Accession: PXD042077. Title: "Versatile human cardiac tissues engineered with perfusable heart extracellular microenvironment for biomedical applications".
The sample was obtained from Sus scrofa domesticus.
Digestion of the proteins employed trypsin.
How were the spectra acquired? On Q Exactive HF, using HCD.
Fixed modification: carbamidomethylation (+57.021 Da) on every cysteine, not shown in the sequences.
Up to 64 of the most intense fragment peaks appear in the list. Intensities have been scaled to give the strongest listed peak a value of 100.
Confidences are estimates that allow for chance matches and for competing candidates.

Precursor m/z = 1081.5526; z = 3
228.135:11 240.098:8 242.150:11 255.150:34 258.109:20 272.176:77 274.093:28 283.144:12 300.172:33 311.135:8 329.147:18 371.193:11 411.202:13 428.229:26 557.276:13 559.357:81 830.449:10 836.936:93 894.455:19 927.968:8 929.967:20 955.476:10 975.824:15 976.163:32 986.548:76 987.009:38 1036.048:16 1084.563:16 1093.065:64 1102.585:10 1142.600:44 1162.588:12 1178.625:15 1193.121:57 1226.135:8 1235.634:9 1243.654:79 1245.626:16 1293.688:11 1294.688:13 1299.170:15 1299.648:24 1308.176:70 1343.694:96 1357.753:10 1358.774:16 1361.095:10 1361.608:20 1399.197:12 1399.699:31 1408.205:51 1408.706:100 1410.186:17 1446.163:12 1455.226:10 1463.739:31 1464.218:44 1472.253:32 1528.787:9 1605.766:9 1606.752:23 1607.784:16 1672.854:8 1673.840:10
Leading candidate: WLQEAETTVNVLADASQREDALQDSILAR
ID confidence: near certain
PTMs: none
Monoisotopic mass: 3241.6215 Da
Bond coverage: 15 of 28
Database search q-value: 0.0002
What each peak is: 240.10 (internal-QE-H2O), 242.15 (internal-LQ), 258.11 (internal-QE), 272.18 (a2), 300.17 (b2), 311.14 (internal-QEA-H2O), 329.15 (internal-QEA), 371.19 (internal-LQE), 411.20 (b3-NH3), 428.23 (b3), 557.28 (b4), 559.36 (y5), 836.94 (y15²⁺), 894.46 (y16²⁺), 929.97 (y17²⁺), 986.55 (y9), 1036.05 (y19²⁺), 1084.56 (y10-NH3), 1093.07 (y20²⁺), 1142.60 (y21²⁺), 1193.12 (y22²⁺), 1243.65 (y23²⁺), 1299.17 (y24-H2O²⁺), 1299.65 (y24-NH3²⁺), 1308.18 (y24²⁺), 1343.69 (y25²⁺), 1399.20 (y26-H2O²⁺), 1399.70 (y26-NH3²⁺), 1408.21 (y26²⁺), 1408.71 (y26²⁺ iso1), 1463.74 (y27-NH3²⁺), 1472.25 (y27²⁺), 1528.79 (y28²⁺), 1672.85 (y15)